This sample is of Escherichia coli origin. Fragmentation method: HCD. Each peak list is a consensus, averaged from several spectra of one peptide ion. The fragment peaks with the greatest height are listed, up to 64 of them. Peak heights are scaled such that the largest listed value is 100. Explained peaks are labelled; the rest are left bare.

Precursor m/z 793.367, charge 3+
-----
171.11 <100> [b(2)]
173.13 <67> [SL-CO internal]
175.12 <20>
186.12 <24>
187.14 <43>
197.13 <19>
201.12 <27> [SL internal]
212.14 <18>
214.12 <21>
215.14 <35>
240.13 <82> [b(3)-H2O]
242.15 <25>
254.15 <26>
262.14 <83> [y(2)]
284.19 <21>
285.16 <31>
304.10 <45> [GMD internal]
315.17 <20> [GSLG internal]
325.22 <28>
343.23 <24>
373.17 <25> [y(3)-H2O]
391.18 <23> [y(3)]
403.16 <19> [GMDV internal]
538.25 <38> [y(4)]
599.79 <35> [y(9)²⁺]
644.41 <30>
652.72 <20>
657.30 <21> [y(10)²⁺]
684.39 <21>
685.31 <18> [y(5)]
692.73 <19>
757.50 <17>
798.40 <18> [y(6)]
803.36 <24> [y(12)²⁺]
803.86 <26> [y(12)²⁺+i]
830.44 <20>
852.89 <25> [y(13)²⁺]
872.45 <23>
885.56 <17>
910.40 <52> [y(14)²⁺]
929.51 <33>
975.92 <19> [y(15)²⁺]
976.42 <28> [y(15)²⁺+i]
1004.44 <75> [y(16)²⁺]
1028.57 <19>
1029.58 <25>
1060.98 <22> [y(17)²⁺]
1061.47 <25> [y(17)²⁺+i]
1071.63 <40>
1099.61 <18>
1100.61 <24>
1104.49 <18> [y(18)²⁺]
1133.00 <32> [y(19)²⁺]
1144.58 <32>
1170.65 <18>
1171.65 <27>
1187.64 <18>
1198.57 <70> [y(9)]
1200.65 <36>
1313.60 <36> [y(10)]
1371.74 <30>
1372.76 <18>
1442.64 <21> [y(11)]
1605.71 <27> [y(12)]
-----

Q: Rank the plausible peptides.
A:
* IGSLGMDVYEN(deam)ERDLFFEDK (0.99)

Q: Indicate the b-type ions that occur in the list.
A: b2.

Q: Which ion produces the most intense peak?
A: Ion b(2) is the peak at m/z 171.11: the first 2 residues (IG), charge 1+.

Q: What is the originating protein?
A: D-lactate dehydrogenase (ldhA, P52643), residues 252 to 271.